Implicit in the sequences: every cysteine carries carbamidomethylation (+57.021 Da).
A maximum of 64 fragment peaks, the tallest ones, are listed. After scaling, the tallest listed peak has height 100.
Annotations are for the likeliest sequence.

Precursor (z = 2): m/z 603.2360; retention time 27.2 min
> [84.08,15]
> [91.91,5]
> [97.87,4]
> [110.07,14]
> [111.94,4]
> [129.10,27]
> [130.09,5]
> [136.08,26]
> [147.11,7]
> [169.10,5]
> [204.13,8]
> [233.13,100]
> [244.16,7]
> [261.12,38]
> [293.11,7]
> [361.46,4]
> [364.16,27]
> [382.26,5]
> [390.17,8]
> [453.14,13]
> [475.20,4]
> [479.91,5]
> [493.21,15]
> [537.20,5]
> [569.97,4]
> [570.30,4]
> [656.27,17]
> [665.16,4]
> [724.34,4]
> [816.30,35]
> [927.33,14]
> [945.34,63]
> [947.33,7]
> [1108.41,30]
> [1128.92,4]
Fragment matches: 147.11: y1 +K; 204.13: y2 +G; 364.16: y3 +C; 493.21: y4 +E; 656.27: y5 +Y; 816.30: y6 +C; 945.34: y7 +E; 1108.41: y8 +Y; 261.12: b2 +PY; 390.17: b3 +E; 129.10: y1-H2O; 130.09: y1-NH3; 475.20: y4-H2O; 927.33: y7-H2O; 233.13: a2; 293.11: internal YE; 453.14: internal YEC; 84.08: immonium K-NH3; 136.08: immonium Y
What it could be:
  PYECYECGK (75%)
  PYQ(deam)CYECGK (10%)

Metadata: Species sampled: Homo sapiens. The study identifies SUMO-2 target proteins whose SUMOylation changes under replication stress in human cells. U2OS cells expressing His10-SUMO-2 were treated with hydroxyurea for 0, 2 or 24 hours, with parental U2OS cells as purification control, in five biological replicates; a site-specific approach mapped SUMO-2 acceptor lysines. Recorded for this sample: strain: U2OS; extract: His10-SUMO-2 conjugate purification (denaturing). Proteolytic enzyme: trypsin. Frag. method: HCD.